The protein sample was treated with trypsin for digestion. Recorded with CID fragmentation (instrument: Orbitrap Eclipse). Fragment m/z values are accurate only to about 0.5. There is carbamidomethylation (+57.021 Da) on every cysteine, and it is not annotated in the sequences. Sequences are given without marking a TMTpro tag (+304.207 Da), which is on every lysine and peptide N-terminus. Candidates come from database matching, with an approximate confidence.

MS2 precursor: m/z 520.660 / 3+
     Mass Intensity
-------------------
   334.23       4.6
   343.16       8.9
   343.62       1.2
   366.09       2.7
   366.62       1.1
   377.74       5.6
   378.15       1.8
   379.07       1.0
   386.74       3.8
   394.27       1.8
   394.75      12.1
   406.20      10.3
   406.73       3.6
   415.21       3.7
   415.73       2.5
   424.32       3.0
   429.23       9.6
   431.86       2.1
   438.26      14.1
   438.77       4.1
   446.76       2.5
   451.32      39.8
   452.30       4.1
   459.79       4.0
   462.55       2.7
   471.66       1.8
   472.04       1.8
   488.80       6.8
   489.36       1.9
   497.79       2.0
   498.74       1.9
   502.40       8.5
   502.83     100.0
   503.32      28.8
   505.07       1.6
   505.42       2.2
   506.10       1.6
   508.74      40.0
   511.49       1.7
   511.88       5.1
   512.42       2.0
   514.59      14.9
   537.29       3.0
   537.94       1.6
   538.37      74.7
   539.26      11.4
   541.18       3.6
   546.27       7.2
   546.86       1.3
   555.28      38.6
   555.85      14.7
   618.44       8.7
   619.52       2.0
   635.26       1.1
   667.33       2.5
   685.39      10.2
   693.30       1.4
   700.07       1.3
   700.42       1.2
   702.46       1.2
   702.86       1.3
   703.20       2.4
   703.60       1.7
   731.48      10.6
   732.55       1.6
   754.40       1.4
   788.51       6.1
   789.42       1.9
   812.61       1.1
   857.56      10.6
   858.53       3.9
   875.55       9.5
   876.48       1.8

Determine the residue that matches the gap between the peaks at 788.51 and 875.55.
A difference of 87.04 is observed; it matches serine (S), residue mass 87.03.

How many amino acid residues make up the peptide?
The peptide is 9 residues long.

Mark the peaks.
451.32: y1, 538.37: y2, 685.39: y3, 343.16: y3^2+, 386.74: y4^2+, 415.21: y5^2+, 505.42: b2, 618.44: b3, 731.48: b4, 788.51: b5, 394.75: b5^2+, 875.55: b6, 438.26: b6^2+, 511.88: b7^2+, 555.28: b8^2+, 857.56: b6-H2O, 429.23: b6-H2O^2+, 502.83: b7-H2O^2+, 546.27: b8-H2O^2+, 406.20: b1 or y5-H2O^2+, 452.30: y1 isotope, 539.26: y2 isotope, 619.52: b3 isotope, 732.55: b4 isotope, 789.42: b5 isotope, 858.53: b6-H2O isotope, 876.48: b6 isotope

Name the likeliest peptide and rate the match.
#1 TVLLGSFSK (confidence 99%)

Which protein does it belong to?
Aromatic-amino-acid aminotransferase (KY5_4552, A0A291QCQ6), residues 234 to 242.